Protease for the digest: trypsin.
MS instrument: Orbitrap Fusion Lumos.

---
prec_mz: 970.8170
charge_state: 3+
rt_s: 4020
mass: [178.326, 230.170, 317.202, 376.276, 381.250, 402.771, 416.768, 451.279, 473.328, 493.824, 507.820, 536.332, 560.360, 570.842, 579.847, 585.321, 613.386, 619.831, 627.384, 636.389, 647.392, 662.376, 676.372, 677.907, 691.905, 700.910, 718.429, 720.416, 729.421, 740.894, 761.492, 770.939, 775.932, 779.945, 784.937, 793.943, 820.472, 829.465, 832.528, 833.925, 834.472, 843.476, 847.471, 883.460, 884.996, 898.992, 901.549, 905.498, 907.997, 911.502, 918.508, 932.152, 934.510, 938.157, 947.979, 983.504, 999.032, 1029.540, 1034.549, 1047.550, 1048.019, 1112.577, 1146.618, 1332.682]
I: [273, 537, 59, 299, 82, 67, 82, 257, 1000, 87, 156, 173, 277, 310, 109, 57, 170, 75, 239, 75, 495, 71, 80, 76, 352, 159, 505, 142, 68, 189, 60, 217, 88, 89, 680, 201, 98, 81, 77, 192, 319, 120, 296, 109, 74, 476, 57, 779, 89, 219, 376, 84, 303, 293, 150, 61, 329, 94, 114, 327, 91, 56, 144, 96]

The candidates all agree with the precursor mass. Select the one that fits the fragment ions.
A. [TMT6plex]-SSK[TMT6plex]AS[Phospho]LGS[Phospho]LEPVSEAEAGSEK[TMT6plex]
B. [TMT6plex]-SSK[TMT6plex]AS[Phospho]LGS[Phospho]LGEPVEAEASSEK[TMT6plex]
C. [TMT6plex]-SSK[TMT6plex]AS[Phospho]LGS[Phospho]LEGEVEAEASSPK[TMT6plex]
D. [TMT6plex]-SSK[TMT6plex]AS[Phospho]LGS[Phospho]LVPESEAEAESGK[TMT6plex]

Answer C: [TMT6plex]-SSK[TMT6plex]AS[Phospho]LGS[Phospho]LEGEVEAEASSPK[TMT6plex].

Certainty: 0.99
Fragment ions: [(230.170, "intact tag"), (317.202, "b1"), (376.276, "y1"), (381.250, "b3²⁺"), (416.768, "b4²⁺"), (451.279, "b5-H3PO4²⁺"), (473.328, "y2"), (507.820, "b6-H3PO4²⁺"), (536.332, "b7-H3PO4²⁺"), (560.360, "y3"), (585.321, "b7²⁺"), (619.831, "b8-H3PO4²⁺"), (647.392, "y4"), (676.372, "b9-H3PO4²⁺"), (718.429, "y5"), (740.894, "b10-H3PO4²⁺"), (761.492, "b3"), (829.465, "y6-H2O"), (832.528, "b4"), (833.925, "b12-H3PO4²⁺"), (847.471, "y6"), (883.460, "b13-H3PO4²⁺"), (901.549, "b5-H3PO4"), (918.508, "y7"), (938.157, "precursor-H3PO4³⁺"), (947.979, "b14-H3PO4²⁺"), (983.504, "b15-H3PO4²⁺"), (1029.540, "y8-H2O"), (1047.550, "y8"), (1048.019, "b16-H3PO4²⁺"), (1146.618, "y9"), (1332.682, "y11")]